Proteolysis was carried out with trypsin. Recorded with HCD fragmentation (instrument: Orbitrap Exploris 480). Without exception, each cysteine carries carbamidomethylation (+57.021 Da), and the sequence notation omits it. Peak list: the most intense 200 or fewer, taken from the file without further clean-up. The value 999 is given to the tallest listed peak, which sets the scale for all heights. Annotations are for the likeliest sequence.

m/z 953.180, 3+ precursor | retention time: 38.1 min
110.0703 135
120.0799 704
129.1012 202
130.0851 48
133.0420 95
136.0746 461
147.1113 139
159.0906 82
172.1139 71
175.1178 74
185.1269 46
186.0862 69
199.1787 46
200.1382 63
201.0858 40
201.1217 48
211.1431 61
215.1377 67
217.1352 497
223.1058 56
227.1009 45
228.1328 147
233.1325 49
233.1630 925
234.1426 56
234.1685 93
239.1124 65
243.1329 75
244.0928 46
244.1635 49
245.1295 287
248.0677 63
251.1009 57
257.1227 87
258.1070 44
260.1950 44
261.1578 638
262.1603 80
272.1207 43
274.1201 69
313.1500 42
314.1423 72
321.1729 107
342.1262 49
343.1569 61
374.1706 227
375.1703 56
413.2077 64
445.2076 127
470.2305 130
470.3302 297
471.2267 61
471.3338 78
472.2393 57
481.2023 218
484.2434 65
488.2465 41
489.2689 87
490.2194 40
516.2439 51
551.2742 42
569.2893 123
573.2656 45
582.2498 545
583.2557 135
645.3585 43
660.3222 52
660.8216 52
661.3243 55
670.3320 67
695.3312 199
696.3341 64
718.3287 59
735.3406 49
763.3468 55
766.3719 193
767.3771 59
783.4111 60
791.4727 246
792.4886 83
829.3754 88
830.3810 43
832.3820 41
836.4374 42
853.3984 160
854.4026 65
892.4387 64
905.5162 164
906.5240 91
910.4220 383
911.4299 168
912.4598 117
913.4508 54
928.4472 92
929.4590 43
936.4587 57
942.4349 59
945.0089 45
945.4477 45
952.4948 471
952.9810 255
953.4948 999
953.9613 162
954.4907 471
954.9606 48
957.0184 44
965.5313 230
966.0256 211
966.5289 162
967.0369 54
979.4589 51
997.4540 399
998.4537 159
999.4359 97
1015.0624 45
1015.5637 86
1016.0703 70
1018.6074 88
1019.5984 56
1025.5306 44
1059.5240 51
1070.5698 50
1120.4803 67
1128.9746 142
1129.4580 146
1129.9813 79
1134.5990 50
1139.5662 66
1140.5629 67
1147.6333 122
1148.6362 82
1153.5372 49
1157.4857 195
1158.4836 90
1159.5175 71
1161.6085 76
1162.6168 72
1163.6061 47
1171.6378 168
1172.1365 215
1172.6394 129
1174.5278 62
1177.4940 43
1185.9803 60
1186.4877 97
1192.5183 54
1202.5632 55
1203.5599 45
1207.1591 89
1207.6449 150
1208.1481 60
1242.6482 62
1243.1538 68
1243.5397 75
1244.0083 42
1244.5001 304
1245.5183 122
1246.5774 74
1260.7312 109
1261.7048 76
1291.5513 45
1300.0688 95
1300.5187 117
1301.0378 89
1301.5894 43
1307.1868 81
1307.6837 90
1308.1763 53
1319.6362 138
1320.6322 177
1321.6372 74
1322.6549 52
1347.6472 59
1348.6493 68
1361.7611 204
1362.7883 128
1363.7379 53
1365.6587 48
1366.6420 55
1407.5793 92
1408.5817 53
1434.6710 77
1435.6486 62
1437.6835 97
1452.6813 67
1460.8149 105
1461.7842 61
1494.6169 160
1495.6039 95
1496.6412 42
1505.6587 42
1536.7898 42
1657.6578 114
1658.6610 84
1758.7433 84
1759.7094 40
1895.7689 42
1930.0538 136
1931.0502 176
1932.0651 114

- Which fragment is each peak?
  147.11 (y1 +K), 260.20 (y2 +L), 470.33 (y4 +PL), 791.47 (y7 +PSH), 905.52 (y8 +N), 1018.61 (y9 +I), 1147.63 (y10 +E), 1260.73 (y11 +L), 1361.76 (y12 +T), 1460.81 (y13 +V), 1930.05 (y17), 965.53 (y17²⁺), 1015.06 (y18²⁺ +V), 1171.64 (y21²⁺ +GQQ), 1207.16 (y22²⁺ +A), 1242.65 (y23²⁺ +A), 1307.19 (y24²⁺ +E), 1363.74 (y25²⁺ +L), 245.13 (b2 +ML), 374.17 (b3 +E), 445.21 (b4 +A), 516.24 (b5 +A), 573.27 (b6 +G), 829.38 (b8 +QQ), 928.45 (b9 +V), 129.10 (y1-H2O), 130.09 (y1-NH3), 957.02 (y17-NH3²⁺), 1070.57 (y19-NH3²⁺), 1134.60 (y20-NH3²⁺), 910.42 (b9-H2O), 217.14 (a2), 488.25 (a5), 257.12 (AGQ internal), 272.12 (EAA internal), 314.14 (GQQ internal), 342.13 (PED internal), 413.21 (GQQV internal), 472.24 (EDKV internal), 569.29 (PEDKV internal), 670.33 (PEDKVT internal), 110.07 (H immonium), 375.17 (b3 M+1), 471.33 (y4 M+1), 830.38 (b8 M+1), 906.52 (y8 M+1), 911.43 (b9-H2O M+1), 966.03 (y17²⁺ M+1), 966.53 (y17²⁺ M+2), 967.04 (y17²⁺ M+3), 1015.56 (y18²⁺ M+1), 1016.07 (y18²⁺ M+2), 1148.64 (y10 M+1), 1172.14 (y21²⁺ M+1), 1172.64 (y21²⁺ M+2), 1243.15 (y23²⁺ M+1), 1307.68 (y24²⁺ M+1), 1308.18 (y24²⁺ M+2), 1931.05 (y17 M+1), 1932.07 (y17 M+2)

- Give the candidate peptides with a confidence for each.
  MLEAAGQQVPEDKVTLEINPSHPLLK
Match probability: 0.99
Probably co-isolated: FLLDNPYTHTYSYSCSGSAITCSSK, 3+, precursor 953.76. Ions: 234.14 (y2), 261.16 (b2), 321.17 (y3), 481.20 (y4), 489.27 (b4), 582.25 (y5), 695.33 (y6), 766.37 (y7), 853.40 (y8), 997.45 (y10), 1157.49 (y11), 1407.58 (y13), 1494.62 (y14), 1895.77 (y17)